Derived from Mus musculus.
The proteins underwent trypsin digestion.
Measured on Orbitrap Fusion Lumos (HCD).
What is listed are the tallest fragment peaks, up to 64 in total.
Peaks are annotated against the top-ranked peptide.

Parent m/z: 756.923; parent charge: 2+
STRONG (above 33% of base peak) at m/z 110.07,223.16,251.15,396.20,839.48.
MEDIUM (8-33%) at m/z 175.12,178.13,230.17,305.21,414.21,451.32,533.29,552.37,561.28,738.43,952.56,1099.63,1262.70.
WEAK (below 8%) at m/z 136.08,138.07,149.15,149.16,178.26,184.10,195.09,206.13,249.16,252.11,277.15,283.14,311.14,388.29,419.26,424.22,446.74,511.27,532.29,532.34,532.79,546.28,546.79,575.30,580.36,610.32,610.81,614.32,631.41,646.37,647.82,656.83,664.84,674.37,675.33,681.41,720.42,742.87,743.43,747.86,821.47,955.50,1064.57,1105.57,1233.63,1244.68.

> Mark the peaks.
451.32 (y1 +K(tmtpro)) | 552.37 (y2 +T) | 681.41 (y3 +E) | 738.43 (y4 +G) | 839.48 (y5 +T) | 952.56 (y6 +I) | 1099.63 (y7 +F) | 1262.70 (y8 +Y) | 251.15 (b2 +HI) | 414.21 (b3 +Y) | 561.28 (b4 +F) | 674.37 (b5 +I) | 720.42 (y4-H2O) | 821.47 (y5-H2O) | 1244.68 (y8-H2O) | 396.20 (b3-H2O) | 223.16 (a2) | 533.29 (a4) | 646.37 (a5) | 249.16 (int(IY-CO)) | 277.15 (int(IY)) | 283.14 (int(YF-CO)) | 311.14 (int(YF)) | 424.22 (int(IYF)) | 110.07 (Imm-H) | 136.08 (Imm-Y) | 305.21 (tag ion)

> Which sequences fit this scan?
- HIYFITGETK(tmtpro), 0.99

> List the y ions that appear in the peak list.
y1, y2, y3, y4, y5, y6, y7 and y8.

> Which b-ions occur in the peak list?
b2, b3, b4 and b5.

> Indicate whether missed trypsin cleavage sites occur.
Zero missed sites.

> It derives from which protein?
Heat shock protein HSP 90-alpha (Hsp90aa1, P07901), residues 491 to 500.